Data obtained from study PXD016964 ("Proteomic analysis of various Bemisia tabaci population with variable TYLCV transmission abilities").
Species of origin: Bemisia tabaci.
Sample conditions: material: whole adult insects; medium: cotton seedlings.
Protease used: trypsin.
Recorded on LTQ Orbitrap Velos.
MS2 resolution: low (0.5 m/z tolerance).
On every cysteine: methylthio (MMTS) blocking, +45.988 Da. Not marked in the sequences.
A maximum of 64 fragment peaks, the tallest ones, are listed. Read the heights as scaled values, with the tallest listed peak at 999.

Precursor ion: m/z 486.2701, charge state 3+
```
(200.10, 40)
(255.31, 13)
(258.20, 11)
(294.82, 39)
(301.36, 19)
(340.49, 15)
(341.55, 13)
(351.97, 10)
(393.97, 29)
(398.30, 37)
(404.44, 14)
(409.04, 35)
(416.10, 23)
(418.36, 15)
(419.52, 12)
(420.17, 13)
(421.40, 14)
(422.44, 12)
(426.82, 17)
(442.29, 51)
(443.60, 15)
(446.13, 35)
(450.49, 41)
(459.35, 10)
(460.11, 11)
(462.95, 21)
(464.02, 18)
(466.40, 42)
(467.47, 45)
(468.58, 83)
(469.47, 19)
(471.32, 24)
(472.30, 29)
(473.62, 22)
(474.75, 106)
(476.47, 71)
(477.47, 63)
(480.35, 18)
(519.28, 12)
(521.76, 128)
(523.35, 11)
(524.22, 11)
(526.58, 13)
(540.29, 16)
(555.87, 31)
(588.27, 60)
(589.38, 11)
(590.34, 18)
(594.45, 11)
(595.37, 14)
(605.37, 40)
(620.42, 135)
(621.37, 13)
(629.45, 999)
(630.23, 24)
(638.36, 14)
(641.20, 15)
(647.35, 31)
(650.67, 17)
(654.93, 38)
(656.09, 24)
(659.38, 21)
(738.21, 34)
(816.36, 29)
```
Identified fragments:
- y6, 620.42
- y8 +PV, 816.36
- y12^2+, 629.45
- b2 +AK, 200.10
- y6 iso1, 621.37
Possible peptides:
#1 AKPDKTPVTSPTSK - 0.98
Modifications: none
Precursor error: -3.3 ppm
Bonds covered: 3 of 13
Protein: Uncharacterized protein (BEMITA_LOCUS14304, A0A9P0CFS5)
Protein positions: 148-161
Precursor neutral mass: 1455.788 Da
Residues whose order the peaks leave open: A1-K2, P3-T6, P7-V8, T9-K14